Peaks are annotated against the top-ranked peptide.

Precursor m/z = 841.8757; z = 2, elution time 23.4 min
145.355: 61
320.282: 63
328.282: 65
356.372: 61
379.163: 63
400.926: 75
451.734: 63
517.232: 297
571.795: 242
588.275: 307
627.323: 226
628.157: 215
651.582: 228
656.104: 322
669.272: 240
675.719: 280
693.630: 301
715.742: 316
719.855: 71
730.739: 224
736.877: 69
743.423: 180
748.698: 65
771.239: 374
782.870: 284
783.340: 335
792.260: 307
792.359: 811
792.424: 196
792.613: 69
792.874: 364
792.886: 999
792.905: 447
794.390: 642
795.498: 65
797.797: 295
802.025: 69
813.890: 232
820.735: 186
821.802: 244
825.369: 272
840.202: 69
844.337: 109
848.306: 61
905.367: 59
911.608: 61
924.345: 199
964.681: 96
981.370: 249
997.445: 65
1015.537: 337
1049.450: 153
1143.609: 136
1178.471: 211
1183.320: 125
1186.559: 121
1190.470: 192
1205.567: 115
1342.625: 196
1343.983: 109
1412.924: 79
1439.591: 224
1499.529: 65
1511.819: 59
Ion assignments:
* 571.795 = y10^2
* 1178.471 = b11
* 1439.591 = b13 +FN
* 669.272 = b7-98
* 825.369 = b8-98
* 792.886 = parent-98^2
Putative peptide: GGC[+57.0215]VS[+79.9663]PERGPTFNPK 90%
Modified residues: carbamidomethylation on C3 and phosphorylation on S5
Chemical formula: C68H108N21O25PS
Error: +5.0 ppm
Explained intensity: 16%
Backbone bonds with an ion: 3 of 14
Precursor neutral mass: 1681.737 Da

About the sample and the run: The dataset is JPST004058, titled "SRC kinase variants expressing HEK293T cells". Material from Homo sapiens was analysed. The sample: strain: HEK293T; material: cell lysate; extract: TiO2 phosphopeptide enrichment. Digestion enzyme: trypsin.